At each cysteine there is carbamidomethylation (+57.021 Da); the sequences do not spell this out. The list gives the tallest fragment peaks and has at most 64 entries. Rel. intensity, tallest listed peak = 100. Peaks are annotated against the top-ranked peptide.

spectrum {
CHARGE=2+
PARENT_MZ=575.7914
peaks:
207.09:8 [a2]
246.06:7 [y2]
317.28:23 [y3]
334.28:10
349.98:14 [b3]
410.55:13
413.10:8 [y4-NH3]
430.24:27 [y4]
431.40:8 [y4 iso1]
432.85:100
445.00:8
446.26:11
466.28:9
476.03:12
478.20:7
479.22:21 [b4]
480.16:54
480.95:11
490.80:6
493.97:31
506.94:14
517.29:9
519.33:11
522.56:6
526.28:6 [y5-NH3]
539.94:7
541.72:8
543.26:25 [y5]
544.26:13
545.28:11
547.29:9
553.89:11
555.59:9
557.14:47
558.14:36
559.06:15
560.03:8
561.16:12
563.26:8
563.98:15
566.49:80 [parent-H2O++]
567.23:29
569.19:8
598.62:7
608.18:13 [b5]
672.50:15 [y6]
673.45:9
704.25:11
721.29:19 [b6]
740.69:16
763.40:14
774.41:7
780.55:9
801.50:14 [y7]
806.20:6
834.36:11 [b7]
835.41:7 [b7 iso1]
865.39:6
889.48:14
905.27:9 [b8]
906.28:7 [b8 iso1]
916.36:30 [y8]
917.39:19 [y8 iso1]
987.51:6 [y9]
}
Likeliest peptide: YADEEIIAAR (near certain, 99%)
Calculated monoisotopic mass: 1149.5666 Da
Intensity explained: 37%
Bond coverage: 8 of 9
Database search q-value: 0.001
From protein: Uncharacterized protein (KP509_18G038300, A0A8T2STD8)
Organism: Ceratopteris richardii
Cleavage: one end was not made by the enzyme

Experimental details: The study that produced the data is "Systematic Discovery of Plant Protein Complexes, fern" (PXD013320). The sample analysed here came from Ceratopteris richardii. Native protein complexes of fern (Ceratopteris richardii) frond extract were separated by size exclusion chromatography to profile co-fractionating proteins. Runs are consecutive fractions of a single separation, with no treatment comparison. Sample conditions: run type: fraction series; material: frond extract; extract: native extract, size exclusion chromatography. Proteins were subjected to digestion with trypsin. Mass spectrometer: Orbitrap Fusion. Low-resolution MS/MS; allow 0.5 m/z on fragment masses.